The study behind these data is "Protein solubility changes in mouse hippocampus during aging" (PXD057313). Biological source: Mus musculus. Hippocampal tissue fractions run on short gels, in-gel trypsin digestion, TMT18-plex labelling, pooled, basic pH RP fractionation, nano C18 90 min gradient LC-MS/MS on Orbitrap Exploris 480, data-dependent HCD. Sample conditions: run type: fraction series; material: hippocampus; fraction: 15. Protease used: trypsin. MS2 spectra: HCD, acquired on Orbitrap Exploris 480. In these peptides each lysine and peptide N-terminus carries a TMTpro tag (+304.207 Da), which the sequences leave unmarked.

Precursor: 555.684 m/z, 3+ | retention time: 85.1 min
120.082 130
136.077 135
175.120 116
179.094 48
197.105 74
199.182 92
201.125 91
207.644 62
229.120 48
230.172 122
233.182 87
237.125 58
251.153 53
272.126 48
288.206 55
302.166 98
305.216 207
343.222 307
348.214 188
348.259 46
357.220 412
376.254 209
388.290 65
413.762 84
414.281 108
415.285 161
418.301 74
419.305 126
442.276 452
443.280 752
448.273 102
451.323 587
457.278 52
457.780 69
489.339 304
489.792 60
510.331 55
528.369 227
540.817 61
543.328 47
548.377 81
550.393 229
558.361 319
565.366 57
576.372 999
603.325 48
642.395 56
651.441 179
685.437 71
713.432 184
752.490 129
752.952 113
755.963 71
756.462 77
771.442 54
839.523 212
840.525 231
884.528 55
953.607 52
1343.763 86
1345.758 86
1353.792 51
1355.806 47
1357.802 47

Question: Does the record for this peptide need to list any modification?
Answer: No, none.

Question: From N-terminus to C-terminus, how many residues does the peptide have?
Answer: 10 residues.

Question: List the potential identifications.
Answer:
1. ALSHLSTTVK (confidence 0.99)

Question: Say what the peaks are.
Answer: 201.125: int LS, 251.153: int HL, 305.216: cleaved tag, 348.214: b4-H2O++, 348.259: a1+, 357.220: b4++, 376.254: b1+, 413.762: b5++, 448.273: b6-H2O++, 451.323: y1+, 457.278: b6++, 489.339: b2+, 548.377: a3+, 550.393: y2+, 558.361: b3-H2O+, 576.372: b3+, 651.441: y3+, 685.437: a4+, 713.432: b4+, 752.490: y4+, 839.523: y5+

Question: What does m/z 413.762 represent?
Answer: The peak at m/z 413.762 is b5++: the first 5 residues (ALSHL), charge 2+.

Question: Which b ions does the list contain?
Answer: b1, b2, b3, b4, b5 and b6.

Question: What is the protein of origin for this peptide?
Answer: Rap guanine nucleotide exchange factor 4 (Rapgef4, Q9EQZ6), residues 356 to 365.